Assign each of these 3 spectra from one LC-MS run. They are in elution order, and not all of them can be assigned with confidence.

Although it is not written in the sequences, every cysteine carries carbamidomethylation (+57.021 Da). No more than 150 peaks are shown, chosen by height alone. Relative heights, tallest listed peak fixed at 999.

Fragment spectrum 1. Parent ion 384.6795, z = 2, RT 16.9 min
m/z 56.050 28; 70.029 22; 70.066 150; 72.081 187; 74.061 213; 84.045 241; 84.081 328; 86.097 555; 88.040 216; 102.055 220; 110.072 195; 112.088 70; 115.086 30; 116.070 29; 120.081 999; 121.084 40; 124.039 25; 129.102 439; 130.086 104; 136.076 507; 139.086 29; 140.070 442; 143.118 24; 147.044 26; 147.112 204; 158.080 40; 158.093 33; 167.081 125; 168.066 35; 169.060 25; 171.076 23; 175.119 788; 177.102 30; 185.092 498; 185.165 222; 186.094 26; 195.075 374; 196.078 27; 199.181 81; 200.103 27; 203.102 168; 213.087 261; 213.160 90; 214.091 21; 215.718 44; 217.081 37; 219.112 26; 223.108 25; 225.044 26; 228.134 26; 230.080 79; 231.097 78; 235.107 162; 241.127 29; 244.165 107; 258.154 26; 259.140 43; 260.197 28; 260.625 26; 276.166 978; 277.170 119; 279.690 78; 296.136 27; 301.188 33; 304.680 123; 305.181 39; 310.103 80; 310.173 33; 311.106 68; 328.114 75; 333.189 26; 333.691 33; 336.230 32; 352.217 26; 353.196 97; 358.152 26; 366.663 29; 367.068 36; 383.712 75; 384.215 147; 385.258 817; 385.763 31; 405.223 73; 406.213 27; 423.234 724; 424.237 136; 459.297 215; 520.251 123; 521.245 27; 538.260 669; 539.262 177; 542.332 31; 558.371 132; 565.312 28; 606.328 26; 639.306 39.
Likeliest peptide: no reliable match

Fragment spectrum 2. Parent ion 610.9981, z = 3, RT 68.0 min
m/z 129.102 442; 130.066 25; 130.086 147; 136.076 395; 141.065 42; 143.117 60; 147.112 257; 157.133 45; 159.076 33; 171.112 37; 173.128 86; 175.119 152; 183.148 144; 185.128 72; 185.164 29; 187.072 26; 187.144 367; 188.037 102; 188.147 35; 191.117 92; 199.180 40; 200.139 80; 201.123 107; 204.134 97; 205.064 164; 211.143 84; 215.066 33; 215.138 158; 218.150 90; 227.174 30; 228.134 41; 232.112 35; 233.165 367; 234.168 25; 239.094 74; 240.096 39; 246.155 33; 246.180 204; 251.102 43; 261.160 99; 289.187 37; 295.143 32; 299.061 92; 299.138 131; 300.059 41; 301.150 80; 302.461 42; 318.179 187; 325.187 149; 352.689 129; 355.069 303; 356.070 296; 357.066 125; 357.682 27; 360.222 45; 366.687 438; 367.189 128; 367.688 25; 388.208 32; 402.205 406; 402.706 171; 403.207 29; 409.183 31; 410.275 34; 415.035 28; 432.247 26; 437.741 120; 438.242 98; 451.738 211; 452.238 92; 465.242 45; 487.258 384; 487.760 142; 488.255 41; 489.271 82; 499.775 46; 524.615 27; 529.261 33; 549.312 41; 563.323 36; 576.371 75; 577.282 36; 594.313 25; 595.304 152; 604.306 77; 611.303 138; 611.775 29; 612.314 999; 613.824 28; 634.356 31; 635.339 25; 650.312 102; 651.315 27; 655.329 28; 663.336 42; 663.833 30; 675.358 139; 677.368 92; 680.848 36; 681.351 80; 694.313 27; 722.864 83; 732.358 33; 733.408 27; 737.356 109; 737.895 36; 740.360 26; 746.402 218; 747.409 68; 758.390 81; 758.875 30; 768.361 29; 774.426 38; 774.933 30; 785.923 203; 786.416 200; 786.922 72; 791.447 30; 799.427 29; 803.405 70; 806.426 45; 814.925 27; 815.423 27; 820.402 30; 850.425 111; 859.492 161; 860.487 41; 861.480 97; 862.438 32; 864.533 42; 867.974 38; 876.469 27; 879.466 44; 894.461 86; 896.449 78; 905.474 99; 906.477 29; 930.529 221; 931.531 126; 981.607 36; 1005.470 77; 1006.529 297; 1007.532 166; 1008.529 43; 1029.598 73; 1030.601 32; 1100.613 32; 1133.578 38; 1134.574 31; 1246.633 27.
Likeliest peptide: FLPLNIKDEESIADVK (75%)
Explained peaks: 147.112 y1, 246.180 y2, 432.247 y4, 1005.470 y9, 1133.578 y10, 680.848 y12²⁺, 785.923 y14²⁺, 261.160 b2, 129.102 y1-H2O, 130.086 y1-NH3, 233.165 a2, 234.168 a2 13C, 1134.574 y10 13C

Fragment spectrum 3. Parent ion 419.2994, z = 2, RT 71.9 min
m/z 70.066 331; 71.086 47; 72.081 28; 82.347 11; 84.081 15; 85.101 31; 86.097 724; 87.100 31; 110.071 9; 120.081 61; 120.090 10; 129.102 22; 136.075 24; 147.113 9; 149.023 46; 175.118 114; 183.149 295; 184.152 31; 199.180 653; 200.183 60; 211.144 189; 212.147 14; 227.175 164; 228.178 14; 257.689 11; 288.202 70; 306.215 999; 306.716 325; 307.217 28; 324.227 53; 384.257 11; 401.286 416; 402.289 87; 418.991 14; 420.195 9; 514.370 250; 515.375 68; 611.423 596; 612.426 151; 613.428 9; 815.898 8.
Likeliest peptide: LLPLIIR (65%); IIPILLR (15%)
Explained peaks (first sequence): 175.118 y1, 288.202 y2, 401.286 y3, 514.370 y4, 257.689 y4²⁺, 611.423 y5, 306.215 y5²⁺, 227.175 b2, 324.227 b3, 384.257 y3-NH3, 199.180 a2, 183.149 int(LP-CO), 211.144 int(LP), 70.066 immonium P, 86.097 immonium L/I, 87.100 immonium L/I 13C, 184.152 int(LP-CO) 13C, 200.183 a2 13C, 212.147 int(LP) 13C, 228.178 b2 13C, 306.716 y5²⁺ 13C, 307.217 y5²⁺ 13C2, 402.289 y3 13C, 515.375 y4 13C, 612.426 y5 13C, 613.428 y5 13C2

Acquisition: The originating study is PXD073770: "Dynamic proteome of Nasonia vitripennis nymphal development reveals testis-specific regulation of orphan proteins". Sample source (organism): Nasonia vitripennis. Proteins were digested with trypsin. The instrument was Q Exactive HF.